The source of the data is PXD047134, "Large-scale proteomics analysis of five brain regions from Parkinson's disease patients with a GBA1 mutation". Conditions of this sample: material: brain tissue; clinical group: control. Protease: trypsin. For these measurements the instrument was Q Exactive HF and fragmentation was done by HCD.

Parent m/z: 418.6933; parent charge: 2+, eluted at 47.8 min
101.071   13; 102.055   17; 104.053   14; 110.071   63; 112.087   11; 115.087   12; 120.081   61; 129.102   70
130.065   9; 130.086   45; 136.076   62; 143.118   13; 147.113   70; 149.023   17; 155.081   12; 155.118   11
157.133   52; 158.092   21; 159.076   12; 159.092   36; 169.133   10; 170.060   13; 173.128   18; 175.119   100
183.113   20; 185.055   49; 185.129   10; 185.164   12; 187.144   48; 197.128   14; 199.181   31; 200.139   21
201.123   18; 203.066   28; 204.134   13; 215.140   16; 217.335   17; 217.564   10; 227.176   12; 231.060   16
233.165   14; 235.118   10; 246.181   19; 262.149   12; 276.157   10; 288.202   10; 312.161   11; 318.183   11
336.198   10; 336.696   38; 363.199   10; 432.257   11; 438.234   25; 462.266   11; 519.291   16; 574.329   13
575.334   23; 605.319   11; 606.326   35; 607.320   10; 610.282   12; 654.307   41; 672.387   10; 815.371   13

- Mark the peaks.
  147.113 (y1) | 246.181 (y2) | 432.257 (y3) | 519.291 (y4) | 606.326 (y5) | 231.060 (b2) | 129.102 (y1-H2O) | 130.086 (y1-NH3) | 203.066 (a2) | 159.092 (imm(W))

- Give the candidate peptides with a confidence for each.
  DDSSWVK
Assignment confidence: confident

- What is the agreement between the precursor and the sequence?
  A theoretical m/z of 418.6929 puts the error at +1.0 ppm.

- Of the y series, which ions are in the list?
  y1, y2, y3, y4 and y5.